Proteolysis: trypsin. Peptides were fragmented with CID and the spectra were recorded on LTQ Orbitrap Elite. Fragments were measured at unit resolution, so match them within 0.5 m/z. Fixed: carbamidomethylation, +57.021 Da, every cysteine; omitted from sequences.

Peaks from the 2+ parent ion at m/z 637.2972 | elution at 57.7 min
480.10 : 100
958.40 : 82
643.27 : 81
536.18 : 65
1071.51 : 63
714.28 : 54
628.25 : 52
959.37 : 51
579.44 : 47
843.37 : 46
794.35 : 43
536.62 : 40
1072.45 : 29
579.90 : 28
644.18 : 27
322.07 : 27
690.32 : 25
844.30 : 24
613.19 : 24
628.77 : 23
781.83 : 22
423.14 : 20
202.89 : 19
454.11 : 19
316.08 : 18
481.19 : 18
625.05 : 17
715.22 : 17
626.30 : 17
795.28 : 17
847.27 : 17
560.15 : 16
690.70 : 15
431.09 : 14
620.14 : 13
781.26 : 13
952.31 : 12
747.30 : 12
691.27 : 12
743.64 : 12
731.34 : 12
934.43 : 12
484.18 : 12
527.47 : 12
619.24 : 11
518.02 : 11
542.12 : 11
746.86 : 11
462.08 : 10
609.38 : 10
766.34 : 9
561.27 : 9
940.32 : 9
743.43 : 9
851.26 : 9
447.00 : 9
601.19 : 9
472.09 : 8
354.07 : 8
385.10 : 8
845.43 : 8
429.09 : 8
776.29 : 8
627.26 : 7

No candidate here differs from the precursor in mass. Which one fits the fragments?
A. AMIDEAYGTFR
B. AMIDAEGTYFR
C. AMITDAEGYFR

A (AMIDEAYGTFR).

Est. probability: 99%
Fragment annotation: 322.07 (y2), 423.14 (y3), 480.10 (y4), 643.27 (y5), 714.28 (y6), 843.37 (y7), 958.40 (y8), 1071.51 (y9), 536.18 (y9^2+), 202.89 (b2), 316.08 (b3), 431.09 (b4), 560.15 (b5), 794.35 (b7), 851.26 (b8), 952.31 (b9), 940.32 (y8-H2O), 542.12 (b5-H2O), 613.19 (b6-H2O), 776.29 (b7-H2O), 628.25 (precursor-H2O^2+), 481.19 (y4 iso1), 644.18 (y5 iso1), 715.22 (y6 iso1), 795.28 (b7 iso1), 844.30 (y7 iso1), 959.37 (y8 iso1), 1072.45 (y9 iso1)